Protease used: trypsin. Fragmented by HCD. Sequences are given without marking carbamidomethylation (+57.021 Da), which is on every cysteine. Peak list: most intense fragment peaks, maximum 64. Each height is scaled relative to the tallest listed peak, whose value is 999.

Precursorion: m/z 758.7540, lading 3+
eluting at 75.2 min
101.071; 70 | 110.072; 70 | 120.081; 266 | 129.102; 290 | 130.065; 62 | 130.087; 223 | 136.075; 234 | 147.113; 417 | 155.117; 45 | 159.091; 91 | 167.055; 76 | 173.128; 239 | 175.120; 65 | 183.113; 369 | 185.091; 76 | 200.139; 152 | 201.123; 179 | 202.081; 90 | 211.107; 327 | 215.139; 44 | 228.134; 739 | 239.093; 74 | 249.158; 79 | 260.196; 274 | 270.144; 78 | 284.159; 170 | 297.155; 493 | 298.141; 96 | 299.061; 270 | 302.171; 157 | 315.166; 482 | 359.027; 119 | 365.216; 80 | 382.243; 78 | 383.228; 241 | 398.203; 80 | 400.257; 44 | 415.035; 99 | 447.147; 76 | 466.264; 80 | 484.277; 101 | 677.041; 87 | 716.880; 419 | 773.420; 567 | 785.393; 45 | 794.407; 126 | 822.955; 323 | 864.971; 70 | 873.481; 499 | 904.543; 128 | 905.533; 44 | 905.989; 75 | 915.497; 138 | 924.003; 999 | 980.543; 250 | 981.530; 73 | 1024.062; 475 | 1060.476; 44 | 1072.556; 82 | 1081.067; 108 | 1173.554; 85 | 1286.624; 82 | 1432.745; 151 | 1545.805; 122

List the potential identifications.
LNSLTTVLGQEVDRFNNLLK (prob. 99%)

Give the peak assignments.
- imm. Q, 101.071
- imm. F, 120.081
- y1-18, 129.102
- y1-17, 130.087
- y1, 147.113
- internal SL-28, 173.128
- internal SL-18, 183.113
- a2, 200.139
- internal SL, 201.123
- internal NS, 202.081
- b2-17, 211.107
- internal LT, 215.139
- b2, 228.134
- y2, 260.196
- internal SLT-18, 284.159
- b3-18, 297.155
- b3-17, 298.141
- internal SLT, 302.171
- b3, 315.166
- y12^2, 716.880
- y13^2, 773.420
- y14^2, 822.955
- y15-17^2, 864.971
- y15^2, 873.481
- y7, 904.543
- y16-17^2, 915.497
- y16^2, 924.003
- y17^2, 980.543
- y18^2, 1024.062
- y12, 1432.745